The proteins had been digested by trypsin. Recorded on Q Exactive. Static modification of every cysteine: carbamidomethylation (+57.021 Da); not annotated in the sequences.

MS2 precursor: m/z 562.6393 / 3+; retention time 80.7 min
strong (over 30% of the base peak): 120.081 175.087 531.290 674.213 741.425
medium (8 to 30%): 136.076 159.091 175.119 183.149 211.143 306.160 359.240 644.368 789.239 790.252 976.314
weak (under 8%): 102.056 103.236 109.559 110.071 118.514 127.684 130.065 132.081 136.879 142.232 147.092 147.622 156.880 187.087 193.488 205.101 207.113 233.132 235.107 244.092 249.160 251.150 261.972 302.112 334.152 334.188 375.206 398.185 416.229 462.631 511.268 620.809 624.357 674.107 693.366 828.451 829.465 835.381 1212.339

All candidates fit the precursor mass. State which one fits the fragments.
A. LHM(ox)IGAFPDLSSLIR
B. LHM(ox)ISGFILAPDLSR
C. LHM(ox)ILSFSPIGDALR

C.

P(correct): 0.99
Assignments: y1 175.119, y3 359.240, y5 531.290, y6 644.368, y7 741.425, y8 828.451, b2 251.150, b3 398.185, b4 511.268, b5 624.357, b3-CH4SO 334.188, b6-H2O 693.366, int(PI-CO) 183.149, int(SF-CO) 207.113, int(PI) 211.143, int(SF) 235.107, int(GDA) 244.092, immonium H 110.071, immonium F 120.081